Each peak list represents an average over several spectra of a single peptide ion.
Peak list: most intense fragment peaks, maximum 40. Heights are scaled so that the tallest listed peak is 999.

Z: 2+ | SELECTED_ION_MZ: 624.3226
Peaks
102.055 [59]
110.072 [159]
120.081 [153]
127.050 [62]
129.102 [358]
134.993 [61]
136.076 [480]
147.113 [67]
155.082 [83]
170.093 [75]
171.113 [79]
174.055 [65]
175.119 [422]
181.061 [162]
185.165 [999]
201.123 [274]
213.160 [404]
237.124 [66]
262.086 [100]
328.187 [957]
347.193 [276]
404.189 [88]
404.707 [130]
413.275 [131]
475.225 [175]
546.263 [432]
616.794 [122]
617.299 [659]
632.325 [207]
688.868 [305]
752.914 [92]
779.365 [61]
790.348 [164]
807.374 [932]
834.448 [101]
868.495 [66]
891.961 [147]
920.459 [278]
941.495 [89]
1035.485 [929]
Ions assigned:
175.12 y1
185.17 a2
213.16 b2
328.19 b3
404.19 y3
475.23 y4
546.26 y5
617.30 y6
790.35 y7-NH3
807.37 y7
920.46 y8
1035.49 y9
Putative peptide: VIDIW[+3.9949]AAANDR
How sure: secure
Elemental formula: C54H86N16O18
Bond coverage: 8 of 10
Protein: DNA-directed RNA polymerase subunit beta' (rpoC, P0A8T7)
Residues: 682-692
Species: Escherichia coli
Stretches of unproven order: V1-I2, N9-D10

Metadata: This one is from Escherichia coli. Fragmentation technique: HCD.